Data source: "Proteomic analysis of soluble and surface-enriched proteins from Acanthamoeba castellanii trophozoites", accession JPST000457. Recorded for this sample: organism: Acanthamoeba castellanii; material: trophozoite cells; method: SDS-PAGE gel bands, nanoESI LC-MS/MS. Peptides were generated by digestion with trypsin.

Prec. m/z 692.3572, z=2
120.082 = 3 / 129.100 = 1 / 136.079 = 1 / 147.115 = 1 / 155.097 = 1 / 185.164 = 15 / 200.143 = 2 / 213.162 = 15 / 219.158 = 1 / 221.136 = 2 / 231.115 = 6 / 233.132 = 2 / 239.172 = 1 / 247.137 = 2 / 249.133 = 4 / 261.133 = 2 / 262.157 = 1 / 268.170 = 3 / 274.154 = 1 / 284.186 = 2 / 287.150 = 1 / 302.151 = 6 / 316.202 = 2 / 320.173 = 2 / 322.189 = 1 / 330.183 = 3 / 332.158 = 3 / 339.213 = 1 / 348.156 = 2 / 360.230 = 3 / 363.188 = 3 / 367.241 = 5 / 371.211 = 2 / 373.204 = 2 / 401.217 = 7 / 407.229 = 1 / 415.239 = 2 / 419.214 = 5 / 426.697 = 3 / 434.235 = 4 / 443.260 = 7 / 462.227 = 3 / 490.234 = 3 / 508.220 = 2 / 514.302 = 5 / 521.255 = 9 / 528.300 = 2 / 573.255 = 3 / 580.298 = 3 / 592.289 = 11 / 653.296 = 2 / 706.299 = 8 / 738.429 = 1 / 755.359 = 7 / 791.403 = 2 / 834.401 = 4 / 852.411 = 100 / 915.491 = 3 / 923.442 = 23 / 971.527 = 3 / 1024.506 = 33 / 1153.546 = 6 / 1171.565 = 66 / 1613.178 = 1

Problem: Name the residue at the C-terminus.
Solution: K = lysine.

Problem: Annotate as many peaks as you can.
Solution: y1 +K at 147.115, y6 at 592.289, y7 +Y at 755.359, y8 +P at 852.411, y9 +A at 923.442, y9(2+) at 462.227, y10 +T at 1024.506, y11 +F at 1171.565, b2 +LV at 213.162, b3 +F at 360.230, y8-H2O at 834.401, y11-H2O at 1153.546, b4-H2O at 443.260, b5-H2O at 514.302, a2 at 185.164, imm. F at 120.082

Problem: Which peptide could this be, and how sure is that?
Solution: LVFTAPYTTAGDK
ID confidence: secure

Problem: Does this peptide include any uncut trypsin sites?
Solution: Count: 0.